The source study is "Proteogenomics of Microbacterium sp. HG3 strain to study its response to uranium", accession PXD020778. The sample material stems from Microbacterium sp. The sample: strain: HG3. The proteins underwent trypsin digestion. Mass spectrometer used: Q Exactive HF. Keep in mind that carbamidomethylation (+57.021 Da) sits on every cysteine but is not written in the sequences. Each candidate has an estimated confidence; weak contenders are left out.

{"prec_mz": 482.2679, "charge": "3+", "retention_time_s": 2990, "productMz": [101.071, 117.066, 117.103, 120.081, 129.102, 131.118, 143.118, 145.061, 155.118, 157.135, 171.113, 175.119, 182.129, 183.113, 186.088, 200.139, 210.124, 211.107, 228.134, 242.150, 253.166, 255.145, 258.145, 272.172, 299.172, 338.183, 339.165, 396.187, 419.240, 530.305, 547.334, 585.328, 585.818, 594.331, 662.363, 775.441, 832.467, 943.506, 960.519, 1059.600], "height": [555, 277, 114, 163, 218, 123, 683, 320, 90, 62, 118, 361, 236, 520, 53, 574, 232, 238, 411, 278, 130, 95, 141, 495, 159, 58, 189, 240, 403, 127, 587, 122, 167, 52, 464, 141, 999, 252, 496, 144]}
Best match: SGIQVQGLDKFPR (0.99)
Mods: none | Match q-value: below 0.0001 | Neutral mass: 1443.782 Da
Fragment matches: Imm-Q (101.071) | a2+ (117.066) | Imm-F (120.081) | internal GI-CO (143.118) | b2+ (145.061) | internal GI (171.113) | y1+ (175.119) | internal QG (186.088) | internal QV-CO (200.139) | y3++ (210.124) | internal QV (228.134) | internal IQ (242.150) | y2-NH3+ (255.145) | b3+ (258.145) | y2+ (272.172) | internal GIQ (299.172) | y3+ (419.240) | y9++ (530.305) | y4+ (547.334) | y10-H2O++ (585.328) | y10-NH3++ (585.818) | y10++ (594.331) | y5+ (662.363) | y6+ (775.441) | y7+ (832.467) | y8-NH3+ (943.506) | y8+ (960.519) | y9+ (1059.600)